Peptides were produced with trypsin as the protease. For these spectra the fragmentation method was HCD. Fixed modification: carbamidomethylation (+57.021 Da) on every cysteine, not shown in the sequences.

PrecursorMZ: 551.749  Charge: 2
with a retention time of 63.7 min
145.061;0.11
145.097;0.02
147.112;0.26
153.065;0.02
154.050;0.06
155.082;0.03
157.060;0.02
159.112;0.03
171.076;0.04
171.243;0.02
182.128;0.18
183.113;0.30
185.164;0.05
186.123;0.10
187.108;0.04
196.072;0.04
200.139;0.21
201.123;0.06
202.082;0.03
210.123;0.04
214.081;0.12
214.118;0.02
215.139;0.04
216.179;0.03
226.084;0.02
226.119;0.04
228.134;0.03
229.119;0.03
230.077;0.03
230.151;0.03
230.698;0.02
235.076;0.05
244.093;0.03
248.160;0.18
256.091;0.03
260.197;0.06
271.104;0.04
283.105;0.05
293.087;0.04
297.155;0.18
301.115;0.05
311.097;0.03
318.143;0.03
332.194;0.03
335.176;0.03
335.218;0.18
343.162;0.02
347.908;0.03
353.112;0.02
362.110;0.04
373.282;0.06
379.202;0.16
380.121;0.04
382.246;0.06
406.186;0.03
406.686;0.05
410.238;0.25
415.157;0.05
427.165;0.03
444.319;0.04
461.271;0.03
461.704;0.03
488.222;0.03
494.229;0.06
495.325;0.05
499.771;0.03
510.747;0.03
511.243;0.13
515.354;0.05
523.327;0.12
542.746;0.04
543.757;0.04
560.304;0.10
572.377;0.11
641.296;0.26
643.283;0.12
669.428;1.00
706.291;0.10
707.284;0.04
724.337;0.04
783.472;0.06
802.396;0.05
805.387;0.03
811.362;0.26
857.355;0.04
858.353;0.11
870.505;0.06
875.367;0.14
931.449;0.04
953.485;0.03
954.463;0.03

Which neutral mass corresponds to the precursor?
Subtract 1.00728 from the m/z and multiply the result by 2: 1101.483 Da.

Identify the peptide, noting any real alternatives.
1. QVSM[Oxidation]FDMTK (99%)

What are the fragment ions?
  147.11 y1
  200.14 a2
  210.12 b2-H2O
  228.13 b2
  230.15 y2-H2O
  248.16 y2
  297.16 b3-H2O
  379.20 y3
  494.23 y4
  542.75 precursor-H2O++
  641.30 y5
  706.29 b6-H2O
  724.34 y6-CH4SO
  811.36 y7-CH4SO
  857.36 y7-H2O
  875.37 y7

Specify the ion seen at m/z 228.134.
You are looking at b2 at m/z 228.134, which corresponds to the first 2 residues (QV), charge 1+.

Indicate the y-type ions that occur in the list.
y1, y2, y3, y4, y5 and y7.